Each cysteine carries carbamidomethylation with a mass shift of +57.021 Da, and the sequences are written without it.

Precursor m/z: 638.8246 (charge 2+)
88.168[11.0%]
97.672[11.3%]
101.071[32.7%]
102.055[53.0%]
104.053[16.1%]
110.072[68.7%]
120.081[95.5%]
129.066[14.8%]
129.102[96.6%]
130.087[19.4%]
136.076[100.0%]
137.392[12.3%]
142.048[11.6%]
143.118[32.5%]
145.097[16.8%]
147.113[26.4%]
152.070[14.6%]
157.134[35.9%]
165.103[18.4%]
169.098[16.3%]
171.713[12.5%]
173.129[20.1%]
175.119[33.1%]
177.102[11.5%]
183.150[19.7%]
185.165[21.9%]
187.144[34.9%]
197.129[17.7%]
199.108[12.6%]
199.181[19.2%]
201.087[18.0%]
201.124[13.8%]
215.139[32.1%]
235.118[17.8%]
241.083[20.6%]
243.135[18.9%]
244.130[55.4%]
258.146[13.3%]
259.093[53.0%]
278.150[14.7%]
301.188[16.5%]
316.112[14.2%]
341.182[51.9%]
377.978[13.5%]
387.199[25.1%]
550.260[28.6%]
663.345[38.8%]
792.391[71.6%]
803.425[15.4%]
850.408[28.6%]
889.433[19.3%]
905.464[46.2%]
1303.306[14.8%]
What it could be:
1. EELLEIYPDR - 0.99
Modified residues: none
Formula: C57H89N13O20
Calculated mass: 1275.6347 Da
Share of listed intensity explained: 30%
Bonds covered: 7 of 9
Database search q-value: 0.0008
Residues the ladder does not order: P8-D9
Peak labels: 175.119 y(1), 387.199 y(3), 550.260 y(4), 663.345 y(5), 792.391 y(6), 905.464 y(7), 259.093 b(2), 241.083 b(2)-H2O, 102.055 a(1), 136.076 immonium Y

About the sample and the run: The study covers Anaerostipes caccae and Pseudoramibacter alactolyticus. Sample conditions: material: cells; time: mid-exponential phase. The proteins were cleaved with trypsin. Instrument and fragmentation method: Q Exactive, HCD.